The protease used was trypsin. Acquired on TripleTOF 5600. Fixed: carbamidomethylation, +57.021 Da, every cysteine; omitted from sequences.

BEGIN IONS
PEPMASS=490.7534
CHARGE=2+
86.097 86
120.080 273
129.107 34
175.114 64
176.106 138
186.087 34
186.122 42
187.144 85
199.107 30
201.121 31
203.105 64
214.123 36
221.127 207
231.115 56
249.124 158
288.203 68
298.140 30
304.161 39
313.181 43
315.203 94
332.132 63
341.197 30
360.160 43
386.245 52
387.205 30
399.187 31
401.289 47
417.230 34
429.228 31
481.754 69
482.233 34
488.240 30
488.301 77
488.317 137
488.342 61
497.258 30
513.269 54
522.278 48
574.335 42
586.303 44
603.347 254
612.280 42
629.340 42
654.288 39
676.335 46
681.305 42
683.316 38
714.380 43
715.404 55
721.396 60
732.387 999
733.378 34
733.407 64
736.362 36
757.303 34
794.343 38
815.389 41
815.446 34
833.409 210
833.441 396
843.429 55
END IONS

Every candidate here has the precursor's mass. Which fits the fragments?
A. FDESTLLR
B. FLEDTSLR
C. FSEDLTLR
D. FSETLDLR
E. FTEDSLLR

Option E. How many b and y ions match? 3 for A, 2 for B, 2 for C, 2 for D and 7 for E.

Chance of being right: 99%
Labelled peaks:
y6	732.387
y7	833.441
imm F	120.080
y5	603.347
a2	221.127
b2	249.124
y4	488.317
imm L/I	86.097
prec-H2O++	481.754
y2	288.203
b2-H2O	231.115
y3	401.289
b3-H2O	360.160
y6-H2O	714.380